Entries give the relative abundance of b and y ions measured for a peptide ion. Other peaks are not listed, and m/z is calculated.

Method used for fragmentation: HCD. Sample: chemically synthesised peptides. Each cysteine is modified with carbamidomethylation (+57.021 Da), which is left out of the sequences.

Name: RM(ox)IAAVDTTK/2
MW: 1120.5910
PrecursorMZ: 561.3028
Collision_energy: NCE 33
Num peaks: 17
147.113 94 y1
248.160 75 y2
329.689 5 b6(2+)
349.208 73 y3
387.202 3 b7(2+)
417.228 5 b3
464.235 22 y4
488.265 11 b4
559.302 52 b5
563.304 5 y5
634.341 6 y6
658.370 40 b6
705.378 6 y7
773.397 100 b7
818.462 6 y8
874.445 35 b8
975.493 22 b9

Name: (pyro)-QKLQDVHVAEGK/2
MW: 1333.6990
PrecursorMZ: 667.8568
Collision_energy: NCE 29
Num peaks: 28
147.113 17 y1
204.134 100 y2
240.134 56 b2
333.177 35 y3
353.218 52 b3
404.214 91 y4
416.719 5 b7(2+)
466.253 3 b8(2+)
481.277 19 b4
491.751 10 y9(2+)
501.772 4 b9(2+)
503.282 46 y5
548.293 34 y10(2+)
566.293 11 b10(2+)
594.804 6 b11(2+)
596.304 40 b5
612.341 2 y11(2+)
640.341 83 y6
695.372 24 b6
739.410 47 y7
832.431 32 b7
854.437 61 y8
931.500 40 b8
982.495 34 y9
1002.537 24 b9
1095.579 21 y10
1131.579 43 b10
1188.601 9 b11

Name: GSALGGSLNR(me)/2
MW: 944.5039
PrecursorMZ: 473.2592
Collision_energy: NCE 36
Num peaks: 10
145.061 4 b2
189.135 11 y1
216.098 10 b3
303.178 3 y2
416.262 3 y3
503.294 4 y4
560.315 20 y5
617.337 100 y6
730.421 19 y7
801.458 3 y8

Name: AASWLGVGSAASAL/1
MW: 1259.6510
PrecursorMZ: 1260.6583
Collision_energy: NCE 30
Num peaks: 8
230.114 29 b3
416.193 50 b4
529.277 65 b5
586.298 94 b6
685.367 100 b7
732.389 57 y9
742.388 48 b8
829.420 44 b9

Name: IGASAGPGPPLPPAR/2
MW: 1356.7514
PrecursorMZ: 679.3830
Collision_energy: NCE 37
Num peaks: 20
171.113 29 b2
175.119 15 y1
242.150 10 b3
246.156 2 y2
329.182 5 b4
343.209 14 y3
374.229 45 y7(2+)
440.262 100 y4
451.266 9 y9(2+)
479.777 5 y10(2+)
553.346 7 y5
650.398 42 y6
747.451 60 y7
804.473 32 y8
901.525 99 y9
958.547 95 y10
1029.584 32 y11
1116.616 20 y12
1187.653 6 y13
1244.675 15 y14

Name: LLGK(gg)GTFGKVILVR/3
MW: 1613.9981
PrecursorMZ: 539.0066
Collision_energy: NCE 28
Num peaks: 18
175.119 3 y1
227.175 11 b2
274.187 1 y2
284.197 1 b3
387.271 3 y3
392.774 1 y7(2+)
500.355 6 y4
526.335 2 b4
545.343 8 y10(2+)
558.332 2 b10(2+)
599.424 7 y5
666.411 9 y11(2+)
684.404 1 b6
694.922 100 y12(2+)
751.464 27 y13(2+)
784.540 2 y7
931.609 1 y8
1089.678 2 y10

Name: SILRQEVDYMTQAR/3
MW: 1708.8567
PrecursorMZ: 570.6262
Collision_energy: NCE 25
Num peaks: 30
175.119 5 y1
201.123 32 b2
238.135 7 y4(2+)
246.156 8 y2
303.655 6 y5(2+)
314.207 3 b3
364.208 14 b6(2+)
374.215 17 y3
385.187 8 y6(2+)
413.743 6 b7(2+)
442.700 1 y7(2+)
470.309 5 b4
471.256 16 b8(2+)
475.262 100 y4
552.788 12 b9(2+)
598.367 6 b5
606.303 70 y5
618.308 1 b10(2+)
668.832 3 b11(2+)
698.836 11 y11(2+)
727.410 41 b6
755.378 95 y12(2+)
769.366 35 y6
811.920 1 y13(2+)
826.478 19 b7
884.393 53 y7
941.505 59 b8
983.461 4 y8
1104.568 25 b9
1235.609 4 b10

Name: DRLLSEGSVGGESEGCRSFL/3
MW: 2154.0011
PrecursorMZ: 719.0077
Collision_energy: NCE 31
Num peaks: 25
132.102 31 y1
272.135 7 b2
279.170 14 y2
385.219 7 b3
429.719 9 b8(2+)
498.303 29 b4
522.303 17 y4
585.336 10 b5
644.312 8 b13(2+)
682.334 17 y5
714.378 35 b6
739.356 100 y6
771.400 20 b7
858.432 93 b8
868.398 40 y7
895.410 34 b17(2+)
938.926 36 b18(2+)
955.430 68 y8
957.500 63 b9
1012.461 23 b19(2+)
1014.521 33 b10
1071.543 22 b11
1141.494 16 y10
1198.516 42 y11
1200.585 18 b12

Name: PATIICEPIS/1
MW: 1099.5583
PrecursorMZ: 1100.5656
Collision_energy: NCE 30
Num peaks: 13
169.097 13 b2
219.134 4 y2
270.145 66 b3
316.187 44 y3
383.229 100 b4
445.229 6 y4
496.313 41 b5
605.260 6 y5
656.344 17 b6
718.344 3 y6
785.386 33 b7
882.439 10 b8
995.523 6 b9